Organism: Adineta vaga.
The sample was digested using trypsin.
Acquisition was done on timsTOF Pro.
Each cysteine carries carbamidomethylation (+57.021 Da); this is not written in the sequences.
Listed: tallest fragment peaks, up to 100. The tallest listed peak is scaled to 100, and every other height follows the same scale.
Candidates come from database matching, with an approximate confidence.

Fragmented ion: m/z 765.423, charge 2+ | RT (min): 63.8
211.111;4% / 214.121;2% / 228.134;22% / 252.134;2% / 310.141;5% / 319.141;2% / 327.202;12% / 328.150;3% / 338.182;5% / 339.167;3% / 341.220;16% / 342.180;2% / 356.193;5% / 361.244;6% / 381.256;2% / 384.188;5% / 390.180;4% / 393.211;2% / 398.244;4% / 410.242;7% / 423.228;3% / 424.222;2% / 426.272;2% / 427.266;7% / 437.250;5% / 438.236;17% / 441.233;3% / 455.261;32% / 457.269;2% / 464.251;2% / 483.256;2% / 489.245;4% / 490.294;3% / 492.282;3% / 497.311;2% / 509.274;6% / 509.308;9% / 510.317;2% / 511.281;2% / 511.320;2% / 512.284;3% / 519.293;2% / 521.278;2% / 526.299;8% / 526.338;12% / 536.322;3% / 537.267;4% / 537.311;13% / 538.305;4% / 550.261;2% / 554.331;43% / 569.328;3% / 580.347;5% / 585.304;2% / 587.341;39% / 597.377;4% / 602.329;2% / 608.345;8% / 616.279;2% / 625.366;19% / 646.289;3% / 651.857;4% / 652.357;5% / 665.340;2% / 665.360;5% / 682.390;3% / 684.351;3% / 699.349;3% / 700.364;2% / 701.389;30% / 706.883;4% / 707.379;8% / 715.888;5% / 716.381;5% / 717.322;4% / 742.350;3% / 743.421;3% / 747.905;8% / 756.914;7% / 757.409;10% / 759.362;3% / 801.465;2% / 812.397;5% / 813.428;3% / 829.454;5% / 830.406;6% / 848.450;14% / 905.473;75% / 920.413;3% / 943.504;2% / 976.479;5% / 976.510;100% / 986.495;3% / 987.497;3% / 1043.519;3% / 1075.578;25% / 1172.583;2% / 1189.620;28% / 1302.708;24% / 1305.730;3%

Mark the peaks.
[(361.244, "y3"), (587.341, "y5"), (701.389, "y6"), (848.450, "y7"), (905.473, "y8"), (976.510, "y9"), (1075.578, "y10"), (1189.620, "y11"), (1302.708, "y12"), (651.857, "y12++"), (715.888, "y13++"), (228.134, "b2"), (341.220, "b3"), (455.261, "b4"), (554.331, "b5"), (625.366, "b6"), (682.390, "b7"), (829.454, "b8"), (943.504, "b9"), (569.328, "y5-H2O"), (684.351, "y6-NH3"), (1172.583, "y11-NH3"), (706.883, "y13-H2O++"), (707.379, "y13-NH3++"), (211.111, "b2-NH3"), (437.250, "b4-H2O"), (438.236, "b4-NH3"), (536.322, "b5-H2O"), (608.345, "b6-NH3"), (665.360, "b7-NH3"), (427.266, "a4"), (526.338, "a5"), (597.377, "a6"), (801.465, "a8"), (756.914, "p-NH3++"), (214.121, "internal NV"), (310.141, "internal PET-H2O"), (319.141, "internal GFN"), (327.202, "internal LNV"), (328.150, "internal PET"), (342.180, "internal NVAG"), (356.193, "internal QLN"), (390.180, "internal AGFN"), (441.233, "internal PETI"), (652.357, "y12++ isotope"), (757.409, "p-NH3++ isotope")]

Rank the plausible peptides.
VQLNVAGFNPETIK (0.99)

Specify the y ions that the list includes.
y3, y5, y6, y7, y8, y9, y10, y11, y12 and y13.